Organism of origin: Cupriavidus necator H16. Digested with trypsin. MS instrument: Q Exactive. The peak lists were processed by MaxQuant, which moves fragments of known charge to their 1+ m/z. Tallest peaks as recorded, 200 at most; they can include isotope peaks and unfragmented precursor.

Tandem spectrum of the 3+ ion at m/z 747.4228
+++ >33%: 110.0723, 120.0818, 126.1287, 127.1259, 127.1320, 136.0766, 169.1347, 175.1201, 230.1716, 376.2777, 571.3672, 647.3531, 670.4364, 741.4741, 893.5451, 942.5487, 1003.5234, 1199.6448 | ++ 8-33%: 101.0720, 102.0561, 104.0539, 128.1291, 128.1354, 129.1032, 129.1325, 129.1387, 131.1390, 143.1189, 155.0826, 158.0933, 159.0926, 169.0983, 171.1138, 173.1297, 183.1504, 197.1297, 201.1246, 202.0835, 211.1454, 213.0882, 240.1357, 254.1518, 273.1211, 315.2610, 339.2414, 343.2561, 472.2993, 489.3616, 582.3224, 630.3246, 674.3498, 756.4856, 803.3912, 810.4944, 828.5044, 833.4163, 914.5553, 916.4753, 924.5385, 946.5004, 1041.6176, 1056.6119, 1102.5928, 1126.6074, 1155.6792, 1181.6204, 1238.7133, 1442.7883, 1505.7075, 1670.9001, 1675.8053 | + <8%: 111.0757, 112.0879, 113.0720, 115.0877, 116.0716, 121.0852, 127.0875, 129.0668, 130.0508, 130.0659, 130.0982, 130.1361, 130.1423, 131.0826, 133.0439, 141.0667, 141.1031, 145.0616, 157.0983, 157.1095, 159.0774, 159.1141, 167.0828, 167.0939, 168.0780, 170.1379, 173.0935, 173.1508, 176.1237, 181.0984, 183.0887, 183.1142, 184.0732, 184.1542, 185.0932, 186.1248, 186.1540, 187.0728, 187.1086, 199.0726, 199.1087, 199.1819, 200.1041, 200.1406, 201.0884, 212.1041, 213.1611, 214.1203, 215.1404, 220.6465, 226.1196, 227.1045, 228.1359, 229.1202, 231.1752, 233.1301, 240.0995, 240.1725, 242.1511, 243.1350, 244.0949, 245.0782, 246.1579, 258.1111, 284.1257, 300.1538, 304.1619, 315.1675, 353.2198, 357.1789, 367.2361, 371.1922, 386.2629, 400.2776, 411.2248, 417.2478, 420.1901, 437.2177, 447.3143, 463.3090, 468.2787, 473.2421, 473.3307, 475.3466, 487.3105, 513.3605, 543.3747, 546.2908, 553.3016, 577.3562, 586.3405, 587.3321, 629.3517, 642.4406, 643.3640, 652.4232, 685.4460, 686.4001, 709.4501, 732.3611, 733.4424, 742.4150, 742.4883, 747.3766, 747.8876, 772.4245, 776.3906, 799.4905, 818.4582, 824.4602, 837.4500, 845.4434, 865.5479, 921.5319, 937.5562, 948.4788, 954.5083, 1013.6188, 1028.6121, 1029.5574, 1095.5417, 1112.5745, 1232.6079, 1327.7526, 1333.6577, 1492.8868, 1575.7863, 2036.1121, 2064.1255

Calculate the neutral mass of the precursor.
From (m/z − 1.00728) × 3 we get 2239.247 Da.

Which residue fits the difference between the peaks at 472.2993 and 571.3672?
Observed 99.0679, residue mass 99.0684, matched to valine (V).

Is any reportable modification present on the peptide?
Yes. Present: a TMT 6/10/11-plex tag on the N-terminus.

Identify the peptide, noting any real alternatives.
(+229.16)-IEVVASNVPVGLGEPLFDR
Reliability: 0.99

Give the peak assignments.
imm. E: 102.0561
imm. R-17: 112.0879
imm. F: 120.0818
imm. F+i: 121.0852
reporter ion: 126.1287
reporter ion: 127.1259
reporter ion: 127.1320
reporter ion: 128.1291
reporter ion: 128.1354
VG-28 internal: 129.1032
reporter ion: 129.1325
reporter ion: 129.1387
reporter ion: 130.1361
reporter ion: 130.1423
AS-28 internal: 131.0826
reporter ion: 131.1390
AS-18 internal: 141.0667
VA-28 internal: 143.1189
VG internal: 157.0983
y1-18: 157.1095
y1-17: 158.0933
AS internal: 159.0774
VP-28 internal: 169.1347
VP-28 internal+i: 170.1379
VA internal: 171.1138
y1: 175.1201
y1+i: 176.1237
PL-28 internal: 183.1504
SN-18 internal: 184.0732
PL-28 internal+i: 184.1542
NV-28 internal: 186.1248
GE internal: 187.0728
VP internal: 197.1297
EP-28 internal: 199.1087
EV-28 internal: 201.1246
SN internal: 202.0835
PL internal: 211.1454
NV internal: 214.1203
EP internal: 227.1045
GLG internal: 228.1359
EV internal: 229.1202
tag ion: 230.1716
tag ion+i: 231.1752
PVG internal: 254.1518
y2-17: 273.1211
GEP internal: 284.1257
LGE internal: 300.1538
a1: 315.2610
b1: 343.2561
VPVG internal: 353.2198
GLGE internal: 357.1789
PVGL internal: 367.2361
y3-17: 420.1901
y3: 437.2177
b2: 472.2993
PLFD internal: 473.2421
a3: 543.3747
PVGLGE internal: 553.3016
b3: 571.3672
y5-17: 630.3246
a4: 642.4406
y5: 647.3531
b4-18: 652.4232
b4: 670.4364
b5: 741.4741
y6: 776.3906
b6-18: 810.4944
b6: 828.5044
y7: 833.4163
a7: 914.5553
b7-18: 924.5385
b7: 942.5487
y8: 946.5004
y9: 1003.5234
a8: 1013.6188
b8: 1041.6176
y10: 1102.5928
y11: 1199.6448

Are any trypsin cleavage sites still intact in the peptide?
Missed cleavages: none.